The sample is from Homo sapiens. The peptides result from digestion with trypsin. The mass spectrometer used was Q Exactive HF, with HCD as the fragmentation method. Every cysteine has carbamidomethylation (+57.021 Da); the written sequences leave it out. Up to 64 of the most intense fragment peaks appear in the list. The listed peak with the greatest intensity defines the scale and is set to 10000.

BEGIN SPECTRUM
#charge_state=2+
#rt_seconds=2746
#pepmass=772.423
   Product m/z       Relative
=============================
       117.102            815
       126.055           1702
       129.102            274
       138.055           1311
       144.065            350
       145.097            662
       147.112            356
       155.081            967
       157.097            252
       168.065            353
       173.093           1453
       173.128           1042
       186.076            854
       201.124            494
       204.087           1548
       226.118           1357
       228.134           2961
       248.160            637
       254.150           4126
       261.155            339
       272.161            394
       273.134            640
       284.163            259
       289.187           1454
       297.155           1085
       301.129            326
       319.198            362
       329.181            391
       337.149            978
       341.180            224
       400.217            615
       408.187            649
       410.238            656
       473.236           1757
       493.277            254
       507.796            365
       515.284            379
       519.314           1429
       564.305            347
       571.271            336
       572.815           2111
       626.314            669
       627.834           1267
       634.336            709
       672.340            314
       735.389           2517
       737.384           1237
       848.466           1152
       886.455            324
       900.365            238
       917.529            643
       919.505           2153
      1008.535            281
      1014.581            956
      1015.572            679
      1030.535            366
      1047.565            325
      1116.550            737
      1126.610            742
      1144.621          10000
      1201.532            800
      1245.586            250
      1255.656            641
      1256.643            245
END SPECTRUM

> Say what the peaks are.
147.11 [y(1) +K] | 248.16 [y(2) +T] | 319.20 [y(3) +A] | 519.31 [y(5) +SL] | 634.34 [y(6) +D] | 735.39 [y(7) +T] | 848.47 [y(8) +I] | 919.51 [y(9) +A] | 1047.57 [y(10) +Q] | 1144.62 [y(11) +P] | 572.82 [y(11)^2+] | 173.09 [b(2) +AT] | 272.16 [b(3) +V] | 400.22 [b(4) +Q] | 129.10 [y(1)-H2O] | 1030.54 [y(10)-NH3] | 515.28 [y(10)-H2O^2+] | 1126.61 [y(11)-H2O] | 564.31 [y(11)-NH3^2+] | 1255.66 [y(12)-NH3] | 627.83 [y(12)-H2O^2+] | 155.08 [b(2)-H2O] | 254.15 [b(3)-H2O] | 145.10 [a(2)] | 173.13 [int. TV-CO] | 201.12 [int. TV] | 226.12 [int. QP] | 228.13 [int. VQ] | 297.16 [int. PQA] | 329.18 [int. TVQ] | 410.24 [int. PQAI] | 626.31 [int. PQAITD]

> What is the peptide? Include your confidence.
ATVQPQAITDSLATK
Probability: 99%

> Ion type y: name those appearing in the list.
y1, y2, y3, y5, y6, y7, y8, y9, y10 and y11.

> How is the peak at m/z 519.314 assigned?
Peak at m/z 519.314, assigned y(5): the last 5 residues (SLATK), charge 1+.

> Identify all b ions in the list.
b2, b3 and b4.